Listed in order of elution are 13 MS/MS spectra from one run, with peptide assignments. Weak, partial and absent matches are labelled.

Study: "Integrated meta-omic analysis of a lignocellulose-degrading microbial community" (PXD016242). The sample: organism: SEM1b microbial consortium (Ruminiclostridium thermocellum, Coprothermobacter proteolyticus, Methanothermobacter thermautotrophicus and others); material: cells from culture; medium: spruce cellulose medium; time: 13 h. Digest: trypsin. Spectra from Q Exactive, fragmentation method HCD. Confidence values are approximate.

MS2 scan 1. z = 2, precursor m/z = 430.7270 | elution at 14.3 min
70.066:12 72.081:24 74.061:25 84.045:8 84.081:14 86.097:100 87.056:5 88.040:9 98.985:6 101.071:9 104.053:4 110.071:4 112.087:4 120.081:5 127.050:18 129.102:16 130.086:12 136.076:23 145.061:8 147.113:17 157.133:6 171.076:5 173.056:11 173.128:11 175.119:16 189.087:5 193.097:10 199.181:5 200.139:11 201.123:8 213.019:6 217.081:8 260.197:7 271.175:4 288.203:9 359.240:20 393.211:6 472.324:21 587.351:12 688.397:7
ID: GDTDLALR (confident, 98%)
Mods: none | Bonds covered: 6 of 7 | Species: Tepidimicrobium xylanilyticum
What each peak is: 74.061 [imm(T)], 86.097 [imm(L/I)], 88.040 [imm(D)], 112.087 [imm(R-NH3)], 145.061 [a2], 173.056 [b2], 175.119 [y1], 189.087 [internal DT-CO], 217.081 [internal DT], 271.175 [y2-NH3], 288.203 [y2], 359.240 [y3], 393.211 [y7-H2O 2+], 472.324 [y4], 587.351 [y5], 688.397 [y6]

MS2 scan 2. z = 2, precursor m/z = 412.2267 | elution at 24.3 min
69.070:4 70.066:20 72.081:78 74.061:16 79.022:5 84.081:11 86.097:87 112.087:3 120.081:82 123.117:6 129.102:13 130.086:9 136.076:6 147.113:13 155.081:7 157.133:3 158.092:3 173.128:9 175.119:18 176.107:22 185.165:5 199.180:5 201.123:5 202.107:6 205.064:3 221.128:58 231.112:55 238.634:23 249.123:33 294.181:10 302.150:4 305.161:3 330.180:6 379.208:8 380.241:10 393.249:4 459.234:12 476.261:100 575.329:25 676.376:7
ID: FTVPGFR (probable, 85%); else other (unlikely, 15%)
Mods: none | Bonds covered: 5 of 6
What each peak is: 70.066 [imm(P)], 72.081 [imm(V)], 74.061 [imm(T)], 112.087 [imm(R-NH3)], 120.081 [imm(F)], 155.081 [internal PG], 158.092 [y1-NH3], 173.128 [internal TV-CO], 175.119 [y1], 201.123 [internal TV], 221.128 [a2], 231.112 [b2-H2O], 238.634 [y4 2+], 249.123 [b2], 302.150 [internal PGF], 305.161 [y2-NH3], 330.180 [b3-H2O], 379.208 [y3], 459.234 [y4-NH3], 476.261 [y4], 575.329 [y5], 676.376 [y6]

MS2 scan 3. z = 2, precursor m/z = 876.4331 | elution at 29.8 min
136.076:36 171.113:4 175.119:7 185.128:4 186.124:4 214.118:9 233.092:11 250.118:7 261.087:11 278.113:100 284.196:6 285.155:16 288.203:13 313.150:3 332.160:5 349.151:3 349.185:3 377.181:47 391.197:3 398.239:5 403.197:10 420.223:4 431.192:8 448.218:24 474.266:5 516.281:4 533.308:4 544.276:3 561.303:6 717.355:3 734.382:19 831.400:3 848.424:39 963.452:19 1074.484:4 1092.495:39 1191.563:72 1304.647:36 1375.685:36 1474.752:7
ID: none found

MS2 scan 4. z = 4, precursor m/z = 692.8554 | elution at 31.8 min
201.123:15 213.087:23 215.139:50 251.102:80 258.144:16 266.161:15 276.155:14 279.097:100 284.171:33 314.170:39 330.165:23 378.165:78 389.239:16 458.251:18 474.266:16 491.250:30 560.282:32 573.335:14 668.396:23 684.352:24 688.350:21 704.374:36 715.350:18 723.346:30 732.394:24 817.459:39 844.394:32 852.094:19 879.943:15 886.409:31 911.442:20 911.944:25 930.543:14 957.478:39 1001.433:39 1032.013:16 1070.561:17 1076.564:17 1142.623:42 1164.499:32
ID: no reliable match

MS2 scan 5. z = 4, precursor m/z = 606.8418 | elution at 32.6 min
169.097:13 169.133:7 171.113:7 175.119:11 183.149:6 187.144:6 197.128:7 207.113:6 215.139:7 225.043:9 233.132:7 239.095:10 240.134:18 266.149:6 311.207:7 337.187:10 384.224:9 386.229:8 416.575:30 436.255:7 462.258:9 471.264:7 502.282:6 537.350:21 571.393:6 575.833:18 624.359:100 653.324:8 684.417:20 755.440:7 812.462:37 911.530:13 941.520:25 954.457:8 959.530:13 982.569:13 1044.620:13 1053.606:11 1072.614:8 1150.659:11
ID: GLAAADRIFEVLNISTEVRPPR (unlikely, 35%); else other (likely, 65%)
What each peak is: 171.113 [b2], 175.119 [y1], 384.224 [b5], 462.258 [y8-H2O 2+], 471.264 [y8 2+], 941.520 [y8]

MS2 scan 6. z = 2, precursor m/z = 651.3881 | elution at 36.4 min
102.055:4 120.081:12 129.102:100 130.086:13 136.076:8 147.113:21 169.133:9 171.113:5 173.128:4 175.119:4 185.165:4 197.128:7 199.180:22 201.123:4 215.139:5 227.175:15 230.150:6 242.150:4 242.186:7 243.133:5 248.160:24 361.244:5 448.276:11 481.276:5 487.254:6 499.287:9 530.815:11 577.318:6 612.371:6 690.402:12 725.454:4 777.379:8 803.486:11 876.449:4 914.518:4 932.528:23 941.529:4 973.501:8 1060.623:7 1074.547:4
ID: ILGGASITDITLK (probable, 90%)
Mods: none | Bonds covered: 6 of 12 | Species: Acetivibrio thermocellus
What each peak is: 129.102 [y1-H2O], 130.086 [y1-NH3], 147.113 [y1], 199.180 [a2], 227.175 [b2], 242.186 [y2-H2O], 361.244 [y3], 481.276 [y9 2+], 499.287 [b6], 612.371 [b7], 690.402 [y6], 803.486 [y7], 941.529 [b10]
Probably co-isolated: LITPVAMEEGLK/2 at m/z 650.86, with 777.379 [y7], 876.449 [y8], 973.501 [y9], 1074.547 [y10]

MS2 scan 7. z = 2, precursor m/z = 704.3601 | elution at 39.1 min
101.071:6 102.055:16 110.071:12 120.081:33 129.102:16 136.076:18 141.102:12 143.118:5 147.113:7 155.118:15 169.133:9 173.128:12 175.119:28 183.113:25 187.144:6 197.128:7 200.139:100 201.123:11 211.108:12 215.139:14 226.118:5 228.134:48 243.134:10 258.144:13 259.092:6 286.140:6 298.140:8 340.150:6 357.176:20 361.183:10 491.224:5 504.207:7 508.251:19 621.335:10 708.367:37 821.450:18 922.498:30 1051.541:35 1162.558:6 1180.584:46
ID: NIEESEILFSAR (probable, 85%); else other (unlikely, 15%)
Mods: none | Bonds covered: 5 of 11 | Species: Thermoclostridium stercorarium
What each peak is: 102.055 [imm(E)], 120.081 [imm(F)], 175.119 [y1], 200.139 [a2], 211.108 [b2-NH3], 215.139 [internal IE-CO], 228.134 [b2], 243.134 [internal IE], 259.092 [internal EE], 340.150 [b3-NH3], 357.176 [b3], 922.498 [y8], 1051.541 [y9], 1162.558 [b10], 1180.584 [y10]

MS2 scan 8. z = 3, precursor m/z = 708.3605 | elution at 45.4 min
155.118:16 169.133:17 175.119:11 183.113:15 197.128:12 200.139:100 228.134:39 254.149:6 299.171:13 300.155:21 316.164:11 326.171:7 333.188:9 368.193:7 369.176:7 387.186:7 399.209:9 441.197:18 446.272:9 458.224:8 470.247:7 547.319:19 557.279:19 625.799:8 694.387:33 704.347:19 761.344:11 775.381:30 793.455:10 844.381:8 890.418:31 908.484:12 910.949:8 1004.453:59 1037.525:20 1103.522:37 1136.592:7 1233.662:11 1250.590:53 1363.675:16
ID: none found

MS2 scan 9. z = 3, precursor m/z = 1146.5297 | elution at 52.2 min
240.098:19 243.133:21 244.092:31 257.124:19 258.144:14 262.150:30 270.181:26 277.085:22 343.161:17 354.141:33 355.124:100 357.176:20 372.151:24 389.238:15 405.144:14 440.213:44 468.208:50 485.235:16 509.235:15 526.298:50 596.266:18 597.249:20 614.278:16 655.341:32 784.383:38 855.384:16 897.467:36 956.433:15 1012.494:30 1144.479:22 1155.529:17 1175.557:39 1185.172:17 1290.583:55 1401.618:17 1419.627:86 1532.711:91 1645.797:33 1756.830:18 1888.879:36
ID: none found

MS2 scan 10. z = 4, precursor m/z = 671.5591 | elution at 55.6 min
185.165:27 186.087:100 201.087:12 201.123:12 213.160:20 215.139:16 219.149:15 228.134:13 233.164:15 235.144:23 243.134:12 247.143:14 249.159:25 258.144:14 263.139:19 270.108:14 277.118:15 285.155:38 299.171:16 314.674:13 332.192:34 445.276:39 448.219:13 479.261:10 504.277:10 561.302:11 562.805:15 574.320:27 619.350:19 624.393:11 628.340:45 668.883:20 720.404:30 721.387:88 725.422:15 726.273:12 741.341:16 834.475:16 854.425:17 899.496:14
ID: no confident match

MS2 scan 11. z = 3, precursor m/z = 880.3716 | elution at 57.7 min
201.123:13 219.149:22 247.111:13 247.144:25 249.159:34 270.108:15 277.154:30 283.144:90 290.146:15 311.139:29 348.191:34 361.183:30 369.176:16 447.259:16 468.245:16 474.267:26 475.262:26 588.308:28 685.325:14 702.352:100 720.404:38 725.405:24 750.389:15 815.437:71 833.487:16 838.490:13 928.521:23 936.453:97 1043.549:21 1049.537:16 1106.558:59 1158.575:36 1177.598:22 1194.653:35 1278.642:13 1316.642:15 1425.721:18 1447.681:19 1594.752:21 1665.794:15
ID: unassigned

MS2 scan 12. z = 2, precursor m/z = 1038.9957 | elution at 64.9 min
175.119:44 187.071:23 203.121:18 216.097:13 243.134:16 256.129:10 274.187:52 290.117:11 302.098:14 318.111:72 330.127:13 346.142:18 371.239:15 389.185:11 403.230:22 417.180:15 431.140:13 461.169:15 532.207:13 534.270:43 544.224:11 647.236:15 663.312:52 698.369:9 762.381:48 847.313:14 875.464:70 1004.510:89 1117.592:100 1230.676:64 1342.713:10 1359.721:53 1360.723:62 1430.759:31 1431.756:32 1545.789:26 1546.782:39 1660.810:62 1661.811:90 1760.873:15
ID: no confident match

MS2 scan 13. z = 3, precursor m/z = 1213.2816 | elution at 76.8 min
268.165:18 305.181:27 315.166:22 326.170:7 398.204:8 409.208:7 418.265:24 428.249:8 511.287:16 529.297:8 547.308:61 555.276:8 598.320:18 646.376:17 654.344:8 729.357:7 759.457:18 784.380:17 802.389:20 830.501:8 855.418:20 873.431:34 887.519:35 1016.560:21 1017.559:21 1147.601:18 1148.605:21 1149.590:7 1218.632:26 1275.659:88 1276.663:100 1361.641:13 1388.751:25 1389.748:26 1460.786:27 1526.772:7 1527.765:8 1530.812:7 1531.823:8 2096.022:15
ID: unidentified